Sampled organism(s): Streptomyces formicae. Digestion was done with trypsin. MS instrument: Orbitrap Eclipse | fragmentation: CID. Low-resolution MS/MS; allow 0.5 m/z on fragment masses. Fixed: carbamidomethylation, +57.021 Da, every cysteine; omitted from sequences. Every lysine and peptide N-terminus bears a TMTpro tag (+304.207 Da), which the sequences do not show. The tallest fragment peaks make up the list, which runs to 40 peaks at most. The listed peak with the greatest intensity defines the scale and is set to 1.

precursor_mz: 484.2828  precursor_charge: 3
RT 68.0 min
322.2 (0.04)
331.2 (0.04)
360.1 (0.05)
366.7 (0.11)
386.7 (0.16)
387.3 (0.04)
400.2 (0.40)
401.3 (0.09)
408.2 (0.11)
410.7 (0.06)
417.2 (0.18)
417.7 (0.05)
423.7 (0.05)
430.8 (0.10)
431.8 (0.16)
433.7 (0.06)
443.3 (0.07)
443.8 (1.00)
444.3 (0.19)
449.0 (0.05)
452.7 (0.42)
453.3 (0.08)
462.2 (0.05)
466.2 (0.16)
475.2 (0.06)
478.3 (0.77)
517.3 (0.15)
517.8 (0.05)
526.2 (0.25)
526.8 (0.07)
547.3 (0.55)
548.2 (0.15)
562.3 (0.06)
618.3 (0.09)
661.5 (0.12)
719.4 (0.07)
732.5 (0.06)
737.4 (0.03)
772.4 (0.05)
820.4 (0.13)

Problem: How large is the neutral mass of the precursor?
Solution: It comes to 1449.827 Da, via (m/z − 1.00728) × 3.

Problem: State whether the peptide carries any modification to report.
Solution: No reportable modification.

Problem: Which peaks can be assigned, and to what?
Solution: b7-H2O++ (443.8), parent-H2O+++ (478.3), y5 (547.3), b7++ (452.7), y4 (400.2), b8++ (526.2), b6++ (417.2), y8-H2O++ (386.7), y5 iso1 (548.2), b8-H2O++ (517.3), b4 (661.5), b6-H2O++ (408.2), y6 (618.3), y4 iso1 (401.3), y7 (719.4), b2 (475.2), b3 (562.3), b5 (732.5), y8-H2O (772.4), y7++ (360.1)

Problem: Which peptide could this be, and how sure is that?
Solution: VASVATAFPAGR, confident

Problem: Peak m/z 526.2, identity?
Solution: m/z 526.2 is labelled b8++, which refers to the first 8 residues (VASVATAF), charge 2+.